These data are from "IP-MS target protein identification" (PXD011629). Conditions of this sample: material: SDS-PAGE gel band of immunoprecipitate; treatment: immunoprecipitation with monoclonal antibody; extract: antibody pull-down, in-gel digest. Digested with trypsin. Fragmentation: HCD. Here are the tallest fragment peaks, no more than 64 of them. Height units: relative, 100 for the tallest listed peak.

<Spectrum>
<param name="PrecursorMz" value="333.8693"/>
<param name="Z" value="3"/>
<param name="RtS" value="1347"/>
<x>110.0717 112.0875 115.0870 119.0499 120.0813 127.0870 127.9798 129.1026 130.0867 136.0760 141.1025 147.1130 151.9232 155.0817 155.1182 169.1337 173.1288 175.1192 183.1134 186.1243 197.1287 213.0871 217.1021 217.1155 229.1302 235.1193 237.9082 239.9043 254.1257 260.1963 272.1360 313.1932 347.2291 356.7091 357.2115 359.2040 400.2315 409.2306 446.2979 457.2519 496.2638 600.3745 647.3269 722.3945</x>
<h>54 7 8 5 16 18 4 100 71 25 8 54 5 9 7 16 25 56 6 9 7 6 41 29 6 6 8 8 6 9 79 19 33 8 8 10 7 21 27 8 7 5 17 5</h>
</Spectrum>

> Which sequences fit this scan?
* RN(deam)KGPVSIK (98%)

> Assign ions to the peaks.
* 112.09 = imm. R-NH3
* 129.10 = y1-H2O
* 130.09 = y1-NH3
* 147.11 = y1
* 229.13 = b4^2
* 254.13 = b2-H2O
* 260.20 = y2
* 272.14 = b2
* 347.23 = y3
* 400.23 = b3
* 446.30 = y4
* 457.25 = b4
* 600.37 = y6
* 722.39 = b7-H2O

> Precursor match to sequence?
The error is -1.2 ppm relative to the theoretical m/z of 333.8697.

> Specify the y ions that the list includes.
y1, y2, y3, y4 and y6.

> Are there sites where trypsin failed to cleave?
Yes: after R1 and K3 (2 in all).